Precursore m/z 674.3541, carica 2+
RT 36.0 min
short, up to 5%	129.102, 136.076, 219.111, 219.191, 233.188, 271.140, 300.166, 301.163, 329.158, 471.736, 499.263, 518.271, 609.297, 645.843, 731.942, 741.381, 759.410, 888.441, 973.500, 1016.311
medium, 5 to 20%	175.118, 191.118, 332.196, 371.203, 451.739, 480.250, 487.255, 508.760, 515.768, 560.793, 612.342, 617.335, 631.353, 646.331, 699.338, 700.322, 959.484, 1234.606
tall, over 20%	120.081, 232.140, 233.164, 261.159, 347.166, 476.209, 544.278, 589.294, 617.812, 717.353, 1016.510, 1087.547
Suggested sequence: IFAGK[+114.0429]QLEDGR, 99%
Calculated monoisotopic mass: 1346.6943 Da
Precursor mass error: -0.5 ppm
Intensity explained: 91%
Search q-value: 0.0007
Neutral mass: 1346.694 Da
Termini: one end was not made by the enzyme
Interpreted peaks: y2 (232.140), a2 (233.164), y9 (1087.547), b2 (261.159), y8 (1016.510), y3 (347.166), F immonium (120.081), y6 (717.353), y10²⁺ (617.812), y5 (589.294), y9²⁺ (544.278), y4 (476.209), y8²⁺ (508.760), b4-H2O (371.203), y7²⁺ (480.250), y7 (959.484), y6-NH3 (700.322), b3 (332.196), y10 (1234.606), y1 (175.118), internal FA-CO (191.118), b5 (631.353), y6-H2O (699.338), internal FAGK[+114.0429] (518.271), y10-NH3²⁺ (609.297), b6 (759.410), internal GK[+114.0429] (300.166), internal AGK[+114.0429]Q (499.263), internal FA (219.111), y7-NH3²⁺ (471.736), y3-H2O (329.158)

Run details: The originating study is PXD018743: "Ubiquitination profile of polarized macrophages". The sample analysed here came from Mus musculus. Conditions of this sample: material: macrophages; treatment: vehicle (PBS); extract: K-ε-GG ubiquitin remnant peptide enrichment. The peptides come from proteins digested with trypsin. Which instrument and fragmentation? Q Exactive and HCD.